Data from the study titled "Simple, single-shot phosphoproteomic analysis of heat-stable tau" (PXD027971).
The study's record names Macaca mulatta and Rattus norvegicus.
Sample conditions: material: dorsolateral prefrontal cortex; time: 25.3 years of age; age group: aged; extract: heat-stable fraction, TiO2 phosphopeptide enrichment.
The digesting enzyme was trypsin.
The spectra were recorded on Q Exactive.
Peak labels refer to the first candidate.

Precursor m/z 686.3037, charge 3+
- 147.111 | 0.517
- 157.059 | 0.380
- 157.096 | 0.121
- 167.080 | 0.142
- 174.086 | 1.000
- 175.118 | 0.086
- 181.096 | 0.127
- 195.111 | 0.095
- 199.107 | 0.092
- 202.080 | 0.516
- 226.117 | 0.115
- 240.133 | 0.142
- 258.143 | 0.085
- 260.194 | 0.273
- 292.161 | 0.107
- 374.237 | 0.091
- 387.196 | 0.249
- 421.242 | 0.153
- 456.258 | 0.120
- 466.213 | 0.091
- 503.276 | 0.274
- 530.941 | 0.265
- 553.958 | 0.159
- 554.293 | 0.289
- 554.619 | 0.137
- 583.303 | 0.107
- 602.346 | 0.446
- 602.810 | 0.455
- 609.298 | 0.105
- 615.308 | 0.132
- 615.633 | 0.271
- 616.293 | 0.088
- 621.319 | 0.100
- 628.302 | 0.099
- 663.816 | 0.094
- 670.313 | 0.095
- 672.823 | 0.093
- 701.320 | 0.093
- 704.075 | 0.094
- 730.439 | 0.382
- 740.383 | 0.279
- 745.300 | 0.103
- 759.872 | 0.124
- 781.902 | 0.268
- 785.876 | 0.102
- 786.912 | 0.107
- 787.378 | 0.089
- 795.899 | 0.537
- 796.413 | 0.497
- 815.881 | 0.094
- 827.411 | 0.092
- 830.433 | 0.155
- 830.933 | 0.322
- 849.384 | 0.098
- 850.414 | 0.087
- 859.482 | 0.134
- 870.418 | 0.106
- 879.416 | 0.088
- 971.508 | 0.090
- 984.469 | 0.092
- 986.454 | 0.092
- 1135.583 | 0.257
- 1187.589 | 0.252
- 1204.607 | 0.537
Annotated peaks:
- 147.111: y1
- 260.194: y2
- 374.237: y3
- 503.276: y4
- 602.346: y5
- 730.439: y6
- 859.482: y7
- 1135.583: y9
- 202.080: b2
- 421.242: y7-H2O++
- 1204.607: y10-H3PO4
- 602.810: y10-H3PO4++
- 740.383: y12-H3PO4++
- 879.416: y14-H3PO4++
- 174.086: a2
- 240.133: EK-H2O internal
- 258.143: EK internal
First choice: NSPT(ph)FKS(ph)FEEKVENLK (fairly high) or NS(ph)PTFKS(ph)FEEKVENLK (very low)
The site of the modification is ambiguous.
Formula: C85H135N21O34P2; Calculated monoisotopic mass: 2055.8956 Da; Precursor error: -3.1 ppm; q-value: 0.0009; Precursor neutral mass: 2055.889 Da; Order taken from the database: N1-S2, P3-S7, F8-E9